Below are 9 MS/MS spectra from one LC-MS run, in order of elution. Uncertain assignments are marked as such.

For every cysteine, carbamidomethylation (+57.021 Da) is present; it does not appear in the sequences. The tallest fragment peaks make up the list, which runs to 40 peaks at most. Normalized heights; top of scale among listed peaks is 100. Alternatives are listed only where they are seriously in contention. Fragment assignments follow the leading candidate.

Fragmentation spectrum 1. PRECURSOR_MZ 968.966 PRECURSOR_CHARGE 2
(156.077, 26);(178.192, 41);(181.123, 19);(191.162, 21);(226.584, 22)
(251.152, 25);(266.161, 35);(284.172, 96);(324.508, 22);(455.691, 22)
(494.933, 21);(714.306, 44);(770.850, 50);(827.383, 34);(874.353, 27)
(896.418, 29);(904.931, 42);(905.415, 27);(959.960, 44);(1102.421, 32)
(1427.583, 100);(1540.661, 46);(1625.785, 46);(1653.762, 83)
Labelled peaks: y2 +HK at 284.172, b10 at 1102.421, b13 +PLD at 1427.583, b13^2 at 714.306, b14 +L at 1540.661, b14^2 at 770.850, b15 +L at 1653.762, b15^2 at 827.383, y2-18 at 266.161, p-18^2 at 959.960, int. LH at 251.152
First choice: SCGSSSHENRPLDLLHK, probability 90%
Chemical formula: C79H129N27O28S
Calculated monoisotopic mass: 1935.9221 Da
Bonds covered: 4 of 16
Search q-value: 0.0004
Source protein: E3 ubiquitin-protein ligase HUWE1 (HUWE1, Q7Z6Z7)
Species: Homo sapiens
Observed mass: 1935.917 Da

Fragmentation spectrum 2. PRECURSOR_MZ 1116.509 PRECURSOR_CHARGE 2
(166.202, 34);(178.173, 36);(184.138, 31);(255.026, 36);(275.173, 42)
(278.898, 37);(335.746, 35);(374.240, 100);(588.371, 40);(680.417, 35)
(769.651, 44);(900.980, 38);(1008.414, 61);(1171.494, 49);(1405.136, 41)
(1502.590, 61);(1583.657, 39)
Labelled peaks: y2 +QK at 275.173, y3 +V at 374.240, y5 +TI at 588.371, b10 at 1008.414, b11 +Y at 1171.494, b14 +ESD at 1502.590
First choice: TGSTSSKEDDYESDAATIVQK, probability 90%
Chemical formula: C91H146N24O41
Calculated monoisotopic mass: 2231.0077 Da
Bonds covered: 6 of 20
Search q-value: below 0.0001
Source protein: E3 ubiquitin-protein ligase UBR4 (UBR4, Q5T4S7)
Species: Homo sapiens
Observed mass: 2231.003 Da

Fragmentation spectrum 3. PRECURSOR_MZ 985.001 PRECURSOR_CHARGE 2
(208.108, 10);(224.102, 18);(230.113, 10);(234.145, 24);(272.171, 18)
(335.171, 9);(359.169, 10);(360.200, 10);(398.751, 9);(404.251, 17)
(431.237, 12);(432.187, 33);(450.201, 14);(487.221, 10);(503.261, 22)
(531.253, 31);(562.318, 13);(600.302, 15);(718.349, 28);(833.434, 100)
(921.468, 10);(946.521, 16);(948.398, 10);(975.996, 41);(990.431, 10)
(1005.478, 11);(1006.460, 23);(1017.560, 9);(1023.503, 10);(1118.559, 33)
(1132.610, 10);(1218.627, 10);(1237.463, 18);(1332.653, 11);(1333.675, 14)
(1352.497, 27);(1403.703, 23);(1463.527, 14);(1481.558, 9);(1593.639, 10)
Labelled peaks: y2 +SK at 234.145, y4 +GI at 404.251, y6 +SA at 562.318, y9 +PSS at 833.434, y10 +L at 946.521, y11 +A at 1017.560, y13 +SN at 1218.627, y14 +N at 1332.653, y15 +A at 1403.703, b11 at 1023.503, b2-18 at 208.108, b5-17 at 450.201, b11-18 at 1005.478, b11-17 at 1006.460, b12-18 at 1118.559, p-18^2 at 975.996
First choice: QPGPSVANSNALPSSSAGISK, probability 90%
Chemical formula: C82H137N25O31
Calculated monoisotopic mass: 1967.9912 Da
Bonds covered: 9 of 20
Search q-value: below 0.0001
Source protein: 1-phosphatidylinositol 4,5-bisphosphate phosphodiesterase epsilon-1 (PLCE1, Q9P212)
Species: Homo sapiens
Observed mass: 1967.987 Da
Likely interfering peptide: QTFLQDCEDDGETAAGGR, 2+, precursor 985.41. Ions: b2 at 230.113, y4 at 360.200, y5 at 431.237, y8 at 718.349, y10 at 948.398, y13 at 1352.497, y15 at 1593.639

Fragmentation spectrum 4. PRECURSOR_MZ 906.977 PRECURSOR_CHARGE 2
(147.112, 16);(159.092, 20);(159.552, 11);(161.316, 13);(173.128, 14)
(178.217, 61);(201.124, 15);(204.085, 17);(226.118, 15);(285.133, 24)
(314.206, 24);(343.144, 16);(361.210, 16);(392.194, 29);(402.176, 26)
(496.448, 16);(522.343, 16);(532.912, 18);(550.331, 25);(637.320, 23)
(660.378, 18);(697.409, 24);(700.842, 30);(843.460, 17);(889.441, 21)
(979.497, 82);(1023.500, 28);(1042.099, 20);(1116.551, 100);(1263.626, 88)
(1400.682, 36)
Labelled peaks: y10 at 979.497, y11 +H at 1116.551, y12 +F at 1263.626, y13 +H at 1400.682, y13^2 at 700.842, b2 +SL at 201.124, b3 +I at 314.206, b5 +VH at 550.331, b6 +F at 697.409, a2 at 173.128, a5 at 522.343, int. HF at 285.133
First choice: SLIVHFHGGGFVAQTSR, probability 90%
Chemical formula: C82H125N25O22
Calculated monoisotopic mass: 1811.9431 Da
Bonds covered: 6 of 16
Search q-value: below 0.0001
Source protein: Hormone-sensitive lipase (LIPE, Q05469)
Species: Homo sapiens
Observed mass: 1811.939 Da

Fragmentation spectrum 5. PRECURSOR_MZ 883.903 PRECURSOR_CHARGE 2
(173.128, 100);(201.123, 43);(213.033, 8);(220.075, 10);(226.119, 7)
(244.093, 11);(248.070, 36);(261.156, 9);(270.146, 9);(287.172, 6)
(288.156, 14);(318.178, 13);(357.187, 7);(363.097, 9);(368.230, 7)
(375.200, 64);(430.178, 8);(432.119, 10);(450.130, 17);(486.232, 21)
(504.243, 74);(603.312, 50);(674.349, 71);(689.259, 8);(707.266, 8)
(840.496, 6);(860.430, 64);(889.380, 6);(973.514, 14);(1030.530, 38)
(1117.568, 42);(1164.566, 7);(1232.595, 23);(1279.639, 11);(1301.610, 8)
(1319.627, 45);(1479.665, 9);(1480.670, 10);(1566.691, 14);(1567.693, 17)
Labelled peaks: y7 at 860.430, y8 +L at 973.514, y10 +GS at 1117.568, b6 at 707.266, b6-18 at 689.259, b8-18 at 889.380
First choice: VWM[Oxidation]CGGSLEIVPCSR, probability 90%
Chemical formula: C74H119N21O23S3
Calculated monoisotopic mass: 1765.7950 Da
Bonds covered: 4 of 14
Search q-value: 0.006
Observed mass: 1765.791 Da

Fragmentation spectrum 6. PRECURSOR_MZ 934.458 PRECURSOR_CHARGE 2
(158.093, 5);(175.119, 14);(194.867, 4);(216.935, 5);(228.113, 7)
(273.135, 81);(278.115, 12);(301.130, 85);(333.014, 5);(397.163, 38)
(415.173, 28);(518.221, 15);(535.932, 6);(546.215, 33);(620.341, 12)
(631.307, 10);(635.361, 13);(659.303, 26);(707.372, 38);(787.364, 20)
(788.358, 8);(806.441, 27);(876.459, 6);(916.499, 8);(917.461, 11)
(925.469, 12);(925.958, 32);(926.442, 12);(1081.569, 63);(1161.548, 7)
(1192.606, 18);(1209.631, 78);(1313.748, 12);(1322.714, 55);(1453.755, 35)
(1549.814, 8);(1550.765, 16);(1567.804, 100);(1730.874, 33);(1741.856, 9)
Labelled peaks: y1 +R at 175.119, y6 at 620.341, y7 +S at 707.372, y8 +V at 806.441, y10 +FQ at 1081.569, y11 +Q at 1209.631, y12 +L at 1322.714, y13 +M at 1453.755, y14 +N at 1567.804, y15 +Y at 1730.874, b2 +HY at 301.130, b3 +N at 415.173, b4 +M at 546.215, b5 +L at 659.303, b6 +Q at 787.364, b9 +FQV at 1161.548, y1-17 at 158.093, y9-18 at 916.499, y9-17 at 917.461, y11-17 at 1192.606, y14-17 at 1550.765, b3-18 at 397.163, a2 at 273.135, a4 at 518.221, a5 at 631.307, p-18^2 at 925.469, p-17^2 at 925.958, int. YN at 278.115
First choice: HYNMLQFQVSSSSLAR, probability 99%
Chemical formula: C81H126N24O25S
Calculated monoisotopic mass: 1866.9047 Da
Bonds covered: 10 of 15
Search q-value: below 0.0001
Source protein: Retinal-specific phospholipid-transporting ATPase ABCA4 (ABCA4, P78363)
Species: Homo sapiens
Observed mass: 1866.901 Da

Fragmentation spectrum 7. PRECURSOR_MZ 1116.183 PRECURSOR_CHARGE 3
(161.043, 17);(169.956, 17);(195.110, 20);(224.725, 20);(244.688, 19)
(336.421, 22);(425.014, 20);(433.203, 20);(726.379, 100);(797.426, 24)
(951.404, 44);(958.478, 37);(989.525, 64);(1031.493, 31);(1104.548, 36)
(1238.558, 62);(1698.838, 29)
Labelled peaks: y8 at 989.525, y9 +D at 1104.548, b8 at 951.404, b11 +STV at 1238.558
First choice: RCSVTSMESTVSSGTQTTVQDDPEQFEVIK, probability 60%
Observed mass: 3345.527 Da

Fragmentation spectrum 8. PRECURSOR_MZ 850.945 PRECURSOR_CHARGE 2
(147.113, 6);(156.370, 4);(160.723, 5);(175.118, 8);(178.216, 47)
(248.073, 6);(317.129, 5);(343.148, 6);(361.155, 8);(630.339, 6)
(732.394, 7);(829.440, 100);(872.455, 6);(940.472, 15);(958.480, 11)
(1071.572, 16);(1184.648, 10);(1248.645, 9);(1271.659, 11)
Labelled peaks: y1 +K at 147.113, y7 at 732.394, y8 +P at 829.440, y9 +E at 958.480, y10 +L at 1071.572, y11 +L at 1184.648, y12 +S at 1271.659, b6 at 630.339, b8 +LE at 872.455, y9-18 at 940.472, int. GVC at 317.129, int. CSL at 361.155
First choice: IGVCSLLEPPSQATTK, probability 90%
Chemical formula: C73H125N19O25S
Calculated monoisotopic mass: 1699.8815 Da
Bonds covered: 7 of 15
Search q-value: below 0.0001
Source protein: WD repeat-containing protein 81 (WDR81, Q562E7)
Species: Homo sapiens
Observed mass: 1699.875 Da

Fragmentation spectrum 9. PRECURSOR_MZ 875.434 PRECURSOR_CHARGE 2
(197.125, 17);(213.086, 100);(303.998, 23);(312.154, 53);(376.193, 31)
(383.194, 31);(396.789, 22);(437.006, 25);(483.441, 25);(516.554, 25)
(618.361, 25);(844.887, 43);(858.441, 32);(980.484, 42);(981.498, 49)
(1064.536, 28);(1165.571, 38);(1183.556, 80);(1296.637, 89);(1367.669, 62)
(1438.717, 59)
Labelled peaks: b3 +[Acetyl]-APT at 312.154, b9 at 981.498, b13 at 1438.717
First choice: [Acetyl]-APTIQTQAQREDGHR, probability 60%
Observed mass: 1748.853 Da

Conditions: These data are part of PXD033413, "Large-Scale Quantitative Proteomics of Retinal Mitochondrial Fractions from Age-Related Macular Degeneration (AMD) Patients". Origin (species): Homo sapiens. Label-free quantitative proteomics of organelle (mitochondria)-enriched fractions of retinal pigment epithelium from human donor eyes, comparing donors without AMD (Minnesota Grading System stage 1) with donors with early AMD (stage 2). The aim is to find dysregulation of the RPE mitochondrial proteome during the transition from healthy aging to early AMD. Conditions of this sample: material: retinal pigment epithelium, organelle-enriched fraction; clinical group: early AMD (Minnesota Grading System stage 2). Proteolysis was carried out with trypsin. Run on Orbitrap Fusion Lumos.